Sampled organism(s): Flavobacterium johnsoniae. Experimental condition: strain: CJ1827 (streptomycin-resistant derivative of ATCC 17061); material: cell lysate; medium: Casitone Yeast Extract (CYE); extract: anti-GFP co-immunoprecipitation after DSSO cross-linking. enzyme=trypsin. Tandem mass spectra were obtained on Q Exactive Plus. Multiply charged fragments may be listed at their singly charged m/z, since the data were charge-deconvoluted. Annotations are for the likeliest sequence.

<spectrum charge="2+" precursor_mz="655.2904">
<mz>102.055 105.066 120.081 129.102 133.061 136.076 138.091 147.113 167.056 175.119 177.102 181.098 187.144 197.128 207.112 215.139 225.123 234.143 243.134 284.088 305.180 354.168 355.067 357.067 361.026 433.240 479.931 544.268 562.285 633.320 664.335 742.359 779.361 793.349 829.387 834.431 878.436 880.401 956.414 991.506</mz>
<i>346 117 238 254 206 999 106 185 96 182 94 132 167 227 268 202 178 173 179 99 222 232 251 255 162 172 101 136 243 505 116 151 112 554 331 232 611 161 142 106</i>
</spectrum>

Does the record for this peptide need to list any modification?
Yes, list cyclisation to pyroglutamate on the N-terminus and carbamidomethylation on C5.

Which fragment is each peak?
- 102.055: imm E
- 129.102: y1-H2O
- 136.076: imm Y
- 147.113: y1
- 197.128: a2
- 207.112: b2-H2O
- 215.139: int(LE-CO)
- 225.123: b2
- 234.143: y2
- 243.134: int(LE)
- 305.180: y3
- 354.168: b3
- 433.240: y4
- 544.268: y5-H2O
- 562.285: y5
- 633.320: y6
- 793.349: y7
- 956.414: y8

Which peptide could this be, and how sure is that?
(pyro)-QLEYC(cam)AEQASK
Probability correct: 99%
Could also be: none

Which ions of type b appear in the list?
b2 and b3.

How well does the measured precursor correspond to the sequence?
Calculation gives m/z 655.2901, hence an error of +0.5 ppm.

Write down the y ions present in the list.
y1, y2, y3, y4, y5, y6, y7 and y8.

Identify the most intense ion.
The ion imm Y gives the peak at m/z 136.076; it corresponds to the immonium ion of tyrosine.